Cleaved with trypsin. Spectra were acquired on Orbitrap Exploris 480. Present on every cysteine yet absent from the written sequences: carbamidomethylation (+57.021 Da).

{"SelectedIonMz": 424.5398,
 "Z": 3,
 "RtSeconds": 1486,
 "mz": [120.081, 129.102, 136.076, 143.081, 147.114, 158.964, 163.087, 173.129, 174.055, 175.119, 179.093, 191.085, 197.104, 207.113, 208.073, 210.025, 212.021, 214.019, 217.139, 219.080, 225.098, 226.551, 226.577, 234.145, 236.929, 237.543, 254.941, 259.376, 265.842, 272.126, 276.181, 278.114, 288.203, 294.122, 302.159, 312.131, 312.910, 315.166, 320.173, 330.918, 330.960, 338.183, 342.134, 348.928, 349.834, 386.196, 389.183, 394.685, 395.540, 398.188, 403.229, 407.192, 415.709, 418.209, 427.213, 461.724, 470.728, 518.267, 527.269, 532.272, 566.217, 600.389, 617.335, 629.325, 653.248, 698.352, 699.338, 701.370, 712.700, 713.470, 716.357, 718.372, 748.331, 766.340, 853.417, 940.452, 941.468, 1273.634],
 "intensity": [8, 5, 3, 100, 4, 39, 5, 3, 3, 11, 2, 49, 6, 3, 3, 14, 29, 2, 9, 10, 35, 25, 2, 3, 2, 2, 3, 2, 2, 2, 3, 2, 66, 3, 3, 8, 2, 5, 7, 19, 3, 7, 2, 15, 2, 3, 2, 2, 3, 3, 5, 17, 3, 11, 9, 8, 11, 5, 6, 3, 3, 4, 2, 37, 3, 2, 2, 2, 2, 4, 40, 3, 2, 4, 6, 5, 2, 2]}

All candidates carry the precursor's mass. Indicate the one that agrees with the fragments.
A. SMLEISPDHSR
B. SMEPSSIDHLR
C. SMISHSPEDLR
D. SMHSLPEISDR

(C)

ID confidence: almost certain, 99%
Peak identities:
ion	m/z
y1	175.119
y2	288.203
y3	403.229
y4	532.272
y5	629.325
y5++	315.166
y6	716.357
y7	853.417
y7++	427.213
y8	940.452
y8++	470.728
y9++	527.269
b2	219.080
y6-H2O	698.352
y7-H2O++	418.209
y8-H2O++	461.724
y9-H2O++	518.267
a2	191.085
int. SHS-H2O	294.122
int. SHS	312.131
int. ISH-H2O	320.173
int. ISH	338.183